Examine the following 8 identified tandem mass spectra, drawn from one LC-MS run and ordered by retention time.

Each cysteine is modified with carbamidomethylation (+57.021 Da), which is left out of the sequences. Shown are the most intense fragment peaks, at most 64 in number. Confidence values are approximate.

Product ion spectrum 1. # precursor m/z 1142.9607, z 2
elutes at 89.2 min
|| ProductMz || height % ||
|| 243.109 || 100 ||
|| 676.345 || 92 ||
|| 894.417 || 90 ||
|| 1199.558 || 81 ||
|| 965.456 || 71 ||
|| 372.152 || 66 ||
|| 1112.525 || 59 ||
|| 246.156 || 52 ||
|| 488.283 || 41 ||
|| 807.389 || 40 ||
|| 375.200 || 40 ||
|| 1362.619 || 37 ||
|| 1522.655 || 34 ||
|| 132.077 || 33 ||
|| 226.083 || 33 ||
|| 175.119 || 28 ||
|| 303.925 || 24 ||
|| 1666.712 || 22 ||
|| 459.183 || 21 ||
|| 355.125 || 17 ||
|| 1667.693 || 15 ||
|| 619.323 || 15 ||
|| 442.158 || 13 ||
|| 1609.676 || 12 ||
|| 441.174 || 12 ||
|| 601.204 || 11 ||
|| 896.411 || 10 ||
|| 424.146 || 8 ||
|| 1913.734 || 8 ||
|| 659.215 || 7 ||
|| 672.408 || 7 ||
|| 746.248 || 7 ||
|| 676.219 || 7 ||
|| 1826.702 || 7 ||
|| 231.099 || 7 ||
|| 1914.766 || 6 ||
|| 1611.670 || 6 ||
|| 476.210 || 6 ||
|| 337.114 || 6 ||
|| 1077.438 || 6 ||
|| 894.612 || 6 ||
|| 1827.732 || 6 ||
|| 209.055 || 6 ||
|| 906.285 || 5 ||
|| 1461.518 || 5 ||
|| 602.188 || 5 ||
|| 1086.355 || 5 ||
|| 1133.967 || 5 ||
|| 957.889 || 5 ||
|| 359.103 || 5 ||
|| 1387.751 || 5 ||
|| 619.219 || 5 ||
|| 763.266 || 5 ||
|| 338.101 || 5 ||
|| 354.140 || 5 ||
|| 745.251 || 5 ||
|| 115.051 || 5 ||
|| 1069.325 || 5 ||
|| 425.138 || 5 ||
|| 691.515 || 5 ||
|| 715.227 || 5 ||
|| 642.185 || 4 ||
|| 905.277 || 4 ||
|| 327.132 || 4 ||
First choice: NQESCGSCYSFASMGMLEAR 0.99
PTMs: only the fixed ones
Protein match: Dipeptidyl peptidase 1 (Ctsc, P97821)
Position in protein: 250-269
Neutral mass: 2283.907 Da
Order taken from the database: N1-Q2
Interpreted peaks:
  243.109 b2
  676.345 y6
  894.417 y8
  1199.558 y11
  965.456 y9
  372.152 b3
  1112.525 y10
  246.156 y2
  488.283 y4
  807.389 y7
  375.200 y3
  1362.619 y12
  1522.655 y13
  226.083 b2-17
  175.119 y1
  1666.712 y15
  459.183 b4
  355.125 b3-17
  619.323 y5
  442.158 b4-17
  1609.676 y14
  441.174 b4-18
  601.204 b5-18
  659.215 b6-17
  746.248 b7-17
  1461.518 b13-17
  602.188 b5-17
  1086.355 b9
  1133.967 precursor-18^2
  619.219 b5
  763.266 b7
  354.140 b3-18
  745.251 b7-18
  1069.325 b9-17

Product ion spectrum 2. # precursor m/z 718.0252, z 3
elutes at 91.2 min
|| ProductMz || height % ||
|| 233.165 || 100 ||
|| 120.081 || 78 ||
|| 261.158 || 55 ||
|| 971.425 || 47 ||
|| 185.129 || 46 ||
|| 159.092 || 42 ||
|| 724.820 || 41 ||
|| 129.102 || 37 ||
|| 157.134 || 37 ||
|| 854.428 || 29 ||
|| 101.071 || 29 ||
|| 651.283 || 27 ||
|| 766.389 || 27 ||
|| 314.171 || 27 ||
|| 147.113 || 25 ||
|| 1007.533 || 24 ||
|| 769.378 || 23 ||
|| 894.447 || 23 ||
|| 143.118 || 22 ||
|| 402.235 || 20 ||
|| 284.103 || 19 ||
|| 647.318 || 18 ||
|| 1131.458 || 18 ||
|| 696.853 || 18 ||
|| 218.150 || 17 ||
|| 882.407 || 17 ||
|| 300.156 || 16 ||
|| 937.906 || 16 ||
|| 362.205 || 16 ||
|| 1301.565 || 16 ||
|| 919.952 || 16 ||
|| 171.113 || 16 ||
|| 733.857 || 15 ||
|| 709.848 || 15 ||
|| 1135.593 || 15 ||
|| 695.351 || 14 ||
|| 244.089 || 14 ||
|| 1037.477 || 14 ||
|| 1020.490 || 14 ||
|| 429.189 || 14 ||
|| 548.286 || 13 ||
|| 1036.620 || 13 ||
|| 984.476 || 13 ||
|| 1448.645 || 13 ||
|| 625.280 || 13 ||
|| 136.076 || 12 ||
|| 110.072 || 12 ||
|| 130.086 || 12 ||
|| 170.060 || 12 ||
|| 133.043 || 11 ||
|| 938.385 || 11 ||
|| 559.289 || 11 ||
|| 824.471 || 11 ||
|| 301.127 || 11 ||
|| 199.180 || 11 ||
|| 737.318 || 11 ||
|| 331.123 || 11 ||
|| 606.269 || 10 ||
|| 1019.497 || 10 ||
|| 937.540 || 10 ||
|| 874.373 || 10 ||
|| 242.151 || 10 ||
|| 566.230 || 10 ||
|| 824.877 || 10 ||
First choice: LAEMGLATQAFHYCEVIAK 0.90
PTMs: only the fixed ones
Protein match: Protein transport protein Sec16A (Sec16a, E9QAT4)
Position in protein: 1828-1846
Neutral mass: 2151.054 Da
Order taken from the database: L1-A2, G5-L6, T8-F11, H12-I17
Interpreted peaks:
  120.081 imm(F)
  185.129 b2
  129.102 y1-18
  157.134 a2
  854.428 y15^2
  101.071 imm(Q)
  314.171 b3
  147.113 y1
  769.378 y13^2
  218.150 y2
  919.952 y16^2
  733.857 y12^2
  984.476 y17^2
  136.076 imm(Y)
  110.072 imm(H)
  130.086 y1-17
  133.043 imm(C(cam))
  1019.497 y8
  242.151 int GLA
Probably co-isolated: WNQLQAFWGTGK, charge 2, m/z 718.36; its peaks: y4 362.205, b3 429.189, y5 548.286, y6 695.351, y7 766.389, y8 894.447, y9 1007.533, y10 1135.593

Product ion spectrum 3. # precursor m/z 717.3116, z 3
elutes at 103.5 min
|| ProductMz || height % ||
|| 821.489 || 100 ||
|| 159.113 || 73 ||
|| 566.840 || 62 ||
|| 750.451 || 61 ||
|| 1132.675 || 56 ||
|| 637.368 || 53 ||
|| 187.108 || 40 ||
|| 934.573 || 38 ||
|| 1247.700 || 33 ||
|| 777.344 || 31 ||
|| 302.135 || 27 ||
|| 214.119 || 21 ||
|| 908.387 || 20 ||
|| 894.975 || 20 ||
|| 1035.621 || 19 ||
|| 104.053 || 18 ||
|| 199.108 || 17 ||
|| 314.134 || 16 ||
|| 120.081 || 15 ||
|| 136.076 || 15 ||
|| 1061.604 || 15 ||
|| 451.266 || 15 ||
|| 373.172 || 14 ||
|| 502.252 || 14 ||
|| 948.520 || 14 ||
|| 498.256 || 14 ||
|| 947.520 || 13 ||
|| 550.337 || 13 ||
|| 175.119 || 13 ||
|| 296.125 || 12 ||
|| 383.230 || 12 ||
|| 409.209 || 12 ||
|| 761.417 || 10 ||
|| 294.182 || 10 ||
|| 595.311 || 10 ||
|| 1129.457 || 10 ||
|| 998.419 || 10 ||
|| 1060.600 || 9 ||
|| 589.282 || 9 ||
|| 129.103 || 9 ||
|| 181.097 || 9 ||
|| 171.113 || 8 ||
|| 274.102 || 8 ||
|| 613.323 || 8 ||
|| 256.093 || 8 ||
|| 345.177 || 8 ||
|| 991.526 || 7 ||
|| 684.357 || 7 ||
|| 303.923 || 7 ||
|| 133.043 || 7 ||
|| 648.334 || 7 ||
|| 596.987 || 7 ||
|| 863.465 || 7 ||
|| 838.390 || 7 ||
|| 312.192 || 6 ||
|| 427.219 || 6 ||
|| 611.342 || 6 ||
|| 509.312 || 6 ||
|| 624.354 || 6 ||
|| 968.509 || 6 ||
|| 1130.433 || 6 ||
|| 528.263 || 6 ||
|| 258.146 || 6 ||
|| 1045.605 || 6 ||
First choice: NYHIFYCMLMGMSPEEK 0.90
PTMs: only the fixed ones
Protein match: Unconventional myosin-VIIb (Myo7b, Q99MZ6)
Position in protein: 251-267
Neutral mass: 2148.913 Da
Order taken from the database: N1-I4, F5-Y6, G11-M12, P14-K17
Interpreted peaks:
  777.344 y7
  908.387 y8
  104.053 imm(M)
  120.081 imm(F)
  136.076 imm(Y)
  502.252 y4
  1129.457 b8
  998.419 b7
  589.282 y5
  129.103 y1-18
  133.043 imm(C(cam))
  838.390 b6
  528.263 b4
  258.146 y2-18
Probably co-isolated: DTGVISVLTSGLDR, charge 2, m/z 716.89; its peaks: y1 175.119, b3 274.102, b4 373.172, y6 648.334, y7 761.417, y9 947.520, y10 1060.600

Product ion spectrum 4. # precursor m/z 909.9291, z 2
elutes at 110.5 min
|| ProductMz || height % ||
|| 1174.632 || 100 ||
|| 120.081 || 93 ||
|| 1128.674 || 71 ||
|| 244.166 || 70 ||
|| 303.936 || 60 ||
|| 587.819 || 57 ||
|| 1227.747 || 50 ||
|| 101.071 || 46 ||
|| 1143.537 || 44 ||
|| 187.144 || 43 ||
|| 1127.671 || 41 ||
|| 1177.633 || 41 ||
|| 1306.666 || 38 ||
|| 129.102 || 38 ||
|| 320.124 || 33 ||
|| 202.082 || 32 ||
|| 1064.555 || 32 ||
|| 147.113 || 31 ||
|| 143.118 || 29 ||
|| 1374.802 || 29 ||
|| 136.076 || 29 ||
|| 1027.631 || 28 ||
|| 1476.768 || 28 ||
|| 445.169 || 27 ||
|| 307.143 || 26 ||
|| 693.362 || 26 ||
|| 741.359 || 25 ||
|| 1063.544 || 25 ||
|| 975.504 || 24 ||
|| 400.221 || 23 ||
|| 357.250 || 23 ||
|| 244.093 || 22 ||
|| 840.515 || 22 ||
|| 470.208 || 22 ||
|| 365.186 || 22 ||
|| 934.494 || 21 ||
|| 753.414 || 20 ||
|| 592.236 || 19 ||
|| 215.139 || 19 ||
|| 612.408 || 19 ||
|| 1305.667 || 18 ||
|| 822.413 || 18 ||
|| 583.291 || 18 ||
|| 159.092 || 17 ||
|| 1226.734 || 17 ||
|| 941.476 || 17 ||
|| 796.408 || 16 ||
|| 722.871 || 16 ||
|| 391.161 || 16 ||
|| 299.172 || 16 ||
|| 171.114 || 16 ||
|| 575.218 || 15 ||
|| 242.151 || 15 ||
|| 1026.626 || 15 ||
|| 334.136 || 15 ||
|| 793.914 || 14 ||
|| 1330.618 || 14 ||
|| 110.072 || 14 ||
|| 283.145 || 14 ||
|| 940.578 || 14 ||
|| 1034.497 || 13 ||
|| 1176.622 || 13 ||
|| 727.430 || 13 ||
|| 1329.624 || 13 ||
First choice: GIFGDWSDSISALYCK 0.90
PTMs: only the fixed ones
Protein match: Syncollin (Sycn, Q8VCK7)
Position in protein: 117-132
Neutral mass: 1817.844 Da
Order taken from the database: G1-I2, F3-D5, S7-D8, S9-I10, S11-A12
Interpreted peaks:
  120.081 imm(F)
  1143.537 y10
  129.102 y1-18
  320.124 int FGD
  147.113 y1
  143.118 a2
  136.076 imm(Y)
  307.143 y2
  741.359 y6
  470.208 y3
  583.291 y4
  159.092 imm(W)
  941.476 y8
  171.114 b2
  1330.618 y11 13C
  1329.624 y11
Probably co-isolated: TLQGLEIELQSQLSMK, charge 2, m/z 909.48; its peaks: b2 215.139, y3 365.186, b4 400.221, y6 693.362, y9 1063.544, y11 1305.667

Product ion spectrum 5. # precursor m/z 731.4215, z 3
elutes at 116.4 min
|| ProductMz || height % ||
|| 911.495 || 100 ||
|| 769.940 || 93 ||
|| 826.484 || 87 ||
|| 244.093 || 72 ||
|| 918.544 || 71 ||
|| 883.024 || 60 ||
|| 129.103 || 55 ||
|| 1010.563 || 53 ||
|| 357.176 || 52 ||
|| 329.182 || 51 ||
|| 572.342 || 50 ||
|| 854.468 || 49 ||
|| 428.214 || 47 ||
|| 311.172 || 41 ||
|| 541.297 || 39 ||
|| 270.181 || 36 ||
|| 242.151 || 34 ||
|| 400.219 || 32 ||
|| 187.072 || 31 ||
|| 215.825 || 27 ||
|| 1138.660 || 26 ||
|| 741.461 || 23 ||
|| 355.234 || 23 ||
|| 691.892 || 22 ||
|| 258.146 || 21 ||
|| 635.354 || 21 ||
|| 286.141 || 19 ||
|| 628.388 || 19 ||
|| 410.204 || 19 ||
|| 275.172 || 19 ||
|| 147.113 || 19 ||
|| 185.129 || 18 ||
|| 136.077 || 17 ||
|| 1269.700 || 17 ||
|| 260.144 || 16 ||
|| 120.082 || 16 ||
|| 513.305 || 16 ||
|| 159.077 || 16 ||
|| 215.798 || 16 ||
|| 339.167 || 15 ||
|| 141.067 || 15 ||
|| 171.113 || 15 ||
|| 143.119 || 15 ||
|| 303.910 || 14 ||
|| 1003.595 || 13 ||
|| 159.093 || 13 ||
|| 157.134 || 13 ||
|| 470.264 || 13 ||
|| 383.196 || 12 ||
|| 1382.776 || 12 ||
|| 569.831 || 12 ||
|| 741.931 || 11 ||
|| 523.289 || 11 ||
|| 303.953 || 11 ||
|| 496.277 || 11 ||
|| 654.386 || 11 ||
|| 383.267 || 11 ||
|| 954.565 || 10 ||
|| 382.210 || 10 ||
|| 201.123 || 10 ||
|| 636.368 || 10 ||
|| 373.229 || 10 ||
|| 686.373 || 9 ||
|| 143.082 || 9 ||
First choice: ADGLAILGVLMKVGPANPSLQK 0.99
PTMs: none
Protein match: Carbonic anhydrase 1 (Ca1, P13634)
Position in protein: 139-160
Neutral mass: 2191.243 Da
Order taken from the database: A1-D2, G8-V9, P15-N17, P18-L20
Interpreted peaks:
  911.495 y9
  769.940 y15^2
  826.484 y16^2
  244.093 b3
  918.544 y18^2
  883.024 y17^2
  129.103 y1-18
  1010.563 y10
  357.176 b4
  329.182 a4
  572.342 y5
  854.468 y8
  428.214 b5
  541.297 b6
  270.181 int LGV
  242.151 int LQ
  400.219 a5
  187.072 b2
  1138.660 y11
  355.234 int GLAI
  691.892 y13^2
  258.146 y2-17
  635.354 y12^2
  286.141 int DGL
  410.204 b5-18
  275.172 y2
  147.113 y1
  185.129 int LA
  1269.700 y12
  260.144 int MK
  513.305 a6
  159.077 a2
  339.167 b4-18
  171.113 int GL
  143.119 int GL-28
  1003.595 y20^2
  157.134 int LA-28
  1382.776 y13
  569.831 y11^2
  523.289 b6-18
  654.386 b7
  383.267 int ILGV
  201.123 int SL
  636.368 b7-18
  373.229 int LMK

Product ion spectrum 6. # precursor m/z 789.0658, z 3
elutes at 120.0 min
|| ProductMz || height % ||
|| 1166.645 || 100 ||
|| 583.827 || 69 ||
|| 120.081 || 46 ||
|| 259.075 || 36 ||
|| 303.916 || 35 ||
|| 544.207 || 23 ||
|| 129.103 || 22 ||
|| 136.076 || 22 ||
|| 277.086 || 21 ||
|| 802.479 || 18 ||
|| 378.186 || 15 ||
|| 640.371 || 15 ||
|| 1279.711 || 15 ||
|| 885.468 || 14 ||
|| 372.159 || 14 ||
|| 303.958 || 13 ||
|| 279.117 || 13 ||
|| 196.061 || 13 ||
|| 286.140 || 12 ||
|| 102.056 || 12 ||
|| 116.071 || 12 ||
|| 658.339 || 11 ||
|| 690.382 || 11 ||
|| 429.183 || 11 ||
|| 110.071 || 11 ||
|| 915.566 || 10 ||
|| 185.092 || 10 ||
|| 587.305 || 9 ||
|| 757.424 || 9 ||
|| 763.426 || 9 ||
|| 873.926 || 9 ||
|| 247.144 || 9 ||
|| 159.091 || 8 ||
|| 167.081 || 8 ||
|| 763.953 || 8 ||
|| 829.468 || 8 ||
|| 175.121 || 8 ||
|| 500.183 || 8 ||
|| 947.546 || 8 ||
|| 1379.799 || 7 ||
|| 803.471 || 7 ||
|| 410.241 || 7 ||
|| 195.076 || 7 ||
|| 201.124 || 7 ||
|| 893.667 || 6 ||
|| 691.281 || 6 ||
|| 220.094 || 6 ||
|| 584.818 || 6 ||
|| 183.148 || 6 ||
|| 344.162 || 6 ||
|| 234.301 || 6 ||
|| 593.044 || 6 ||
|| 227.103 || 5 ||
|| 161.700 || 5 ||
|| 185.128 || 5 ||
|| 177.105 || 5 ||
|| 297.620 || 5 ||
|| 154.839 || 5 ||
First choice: EM[Oxidation]LGDFMFVIPALQVAHFQR 0.90
PTMs: oxidation on M2
Protein match: Pyrethroid hydrolase Ces2a (Ces2a, Q8QZR3)
Position in protein: 408-427
Neutral mass: 2364.176 Da
Order taken from the database: E1-M2, L3-M7, F8-V9, P11-L13, H17-Q19
Interpreted peaks:
  1166.645 y10
  583.827 y10^2
  120.081 imm(F)
  259.075 b2-18
  544.207 b5-18
  277.086 b2
  378.186 int MFV
  640.371 y11^2
  1279.711 y11
  885.468 y7
  372.159 b3-18
  279.117 int FM
  286.140 int LGD
  102.056 a1
  658.339 y5
  429.183 b4-18
  110.071 imm(H)
  587.305 y4
  757.424 y6
  763.426 y13^2
  247.144 int FV
  175.121 y1
  410.241 int PALQ
  691.281 b6-18
  185.128 int AL

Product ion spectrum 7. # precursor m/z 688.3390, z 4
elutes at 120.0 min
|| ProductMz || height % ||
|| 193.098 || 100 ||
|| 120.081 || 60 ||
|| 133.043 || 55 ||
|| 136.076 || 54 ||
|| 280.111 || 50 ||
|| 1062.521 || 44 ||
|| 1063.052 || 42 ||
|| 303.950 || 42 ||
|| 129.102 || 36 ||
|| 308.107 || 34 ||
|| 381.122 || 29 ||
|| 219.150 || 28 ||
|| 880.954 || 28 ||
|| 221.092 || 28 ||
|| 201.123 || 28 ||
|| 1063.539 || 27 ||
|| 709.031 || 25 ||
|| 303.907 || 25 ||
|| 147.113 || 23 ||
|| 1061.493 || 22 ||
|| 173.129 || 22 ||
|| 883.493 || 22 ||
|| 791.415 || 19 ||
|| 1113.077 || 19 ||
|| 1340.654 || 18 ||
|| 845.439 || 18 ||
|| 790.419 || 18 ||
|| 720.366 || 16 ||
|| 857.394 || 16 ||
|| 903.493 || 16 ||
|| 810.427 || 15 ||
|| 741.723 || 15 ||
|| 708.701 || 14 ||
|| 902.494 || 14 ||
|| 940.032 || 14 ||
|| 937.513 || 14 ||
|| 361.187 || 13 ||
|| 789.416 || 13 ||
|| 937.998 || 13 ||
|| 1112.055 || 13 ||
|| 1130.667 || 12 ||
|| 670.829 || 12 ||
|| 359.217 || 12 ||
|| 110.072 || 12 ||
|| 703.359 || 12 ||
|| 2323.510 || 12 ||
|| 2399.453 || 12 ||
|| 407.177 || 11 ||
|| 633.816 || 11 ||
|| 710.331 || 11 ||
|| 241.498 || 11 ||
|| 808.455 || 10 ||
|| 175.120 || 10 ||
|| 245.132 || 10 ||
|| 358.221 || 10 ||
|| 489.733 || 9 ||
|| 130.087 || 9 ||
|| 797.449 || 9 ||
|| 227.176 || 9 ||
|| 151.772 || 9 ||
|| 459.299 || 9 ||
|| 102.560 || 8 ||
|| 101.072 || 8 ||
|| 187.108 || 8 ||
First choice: GYCFVSYLAHLVGDQDQFDKFLK 0.90
PTMs: only the fixed ones
Protein match: Aminopeptidase B (Rnpep, Q8VCT3)
Position in protein: 417-439
Neutral mass: 2749.327 Da
Order taken from the database: G1-Y2, S6-L8, H10-L11, G13-Q17, F18-L22
Interpreted peaks:
  193.098 a2
  120.081 imm(F)
  133.043 imm(C(cam))
  136.076 imm(Y)
  1062.521 y18^2
  129.102 y1-18
  381.122 b3
  880.954 y15^2
  221.092 b2
  709.031 y18^3 13C
  147.113 y1
  1061.493 b9
  1340.654 y11
  845.439 y14^2
  720.366 y12^2
  741.723 y19^3
  708.701 y18^3
  1112.055 y19^2
  670.829 y11^2
  110.072 imm(H)
  407.177 int CFV
  633.816 y10-17^2
  130.087 y1-17
  797.449 y6
  101.072 imm(Q)

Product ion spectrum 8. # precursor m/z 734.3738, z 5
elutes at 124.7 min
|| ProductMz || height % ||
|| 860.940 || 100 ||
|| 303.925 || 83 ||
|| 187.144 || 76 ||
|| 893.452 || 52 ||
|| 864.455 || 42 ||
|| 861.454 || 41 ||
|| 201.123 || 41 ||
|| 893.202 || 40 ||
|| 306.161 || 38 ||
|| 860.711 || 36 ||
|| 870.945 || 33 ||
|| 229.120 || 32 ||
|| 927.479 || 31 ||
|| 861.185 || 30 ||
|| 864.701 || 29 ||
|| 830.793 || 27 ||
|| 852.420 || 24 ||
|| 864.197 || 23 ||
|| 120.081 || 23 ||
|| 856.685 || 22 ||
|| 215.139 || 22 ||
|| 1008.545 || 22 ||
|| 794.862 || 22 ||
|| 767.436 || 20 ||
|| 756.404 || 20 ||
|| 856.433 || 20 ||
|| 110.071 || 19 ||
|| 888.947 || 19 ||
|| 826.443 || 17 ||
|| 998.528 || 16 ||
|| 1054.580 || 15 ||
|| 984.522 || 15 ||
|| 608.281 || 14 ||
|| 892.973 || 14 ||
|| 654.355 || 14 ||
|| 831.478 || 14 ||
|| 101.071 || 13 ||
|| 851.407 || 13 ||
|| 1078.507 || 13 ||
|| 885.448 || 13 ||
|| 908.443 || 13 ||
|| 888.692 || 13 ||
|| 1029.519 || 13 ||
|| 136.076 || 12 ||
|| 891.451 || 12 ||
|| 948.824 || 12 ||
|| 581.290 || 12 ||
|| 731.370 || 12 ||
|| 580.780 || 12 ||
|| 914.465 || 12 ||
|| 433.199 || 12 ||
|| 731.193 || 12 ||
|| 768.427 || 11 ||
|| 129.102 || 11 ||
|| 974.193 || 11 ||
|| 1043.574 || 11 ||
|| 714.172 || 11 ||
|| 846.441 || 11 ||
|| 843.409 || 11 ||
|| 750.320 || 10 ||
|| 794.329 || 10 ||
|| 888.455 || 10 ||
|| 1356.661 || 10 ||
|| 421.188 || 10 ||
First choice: VEALRDAATAVEQEKEILLEMIHSIQNSQDMR 0.90
PTMs: none
Protein match: BAG family molecular chaperone regulator 2 (Bag2, Q91YN9)
Position in protein: 39-70
Neutral mass: 3666.833 Da
Order taken from the database: V1-E2, A3-A8, V11-E16, E20-I22, S24-Q26, N27-Q29, M31-R32
Interpreted peaks:
  201.123 a2
  306.161 y2
  870.945 b16^2
  229.120 b2
  927.479 b9
  794.862 y13^2
  110.071 imm(H)
  826.443 b8
  998.528 b10
  608.281 y10^2
  101.071 imm(Q)
  851.407 y14^2
  1078.507 y9
  914.465 y23^3
  750.320 y6
  421.188 y3

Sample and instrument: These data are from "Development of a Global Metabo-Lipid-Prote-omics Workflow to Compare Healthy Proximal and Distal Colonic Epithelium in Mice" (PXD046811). The sample comes from Mus musculus. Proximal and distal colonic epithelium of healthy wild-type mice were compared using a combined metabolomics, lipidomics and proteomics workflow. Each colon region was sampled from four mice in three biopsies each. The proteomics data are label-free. Experimental condition: genotype: wild type; health: healthy. Enzymatic digestion was performed using trypsin. Which instrument and fragmentation? Q Exactive HF-X and HCD.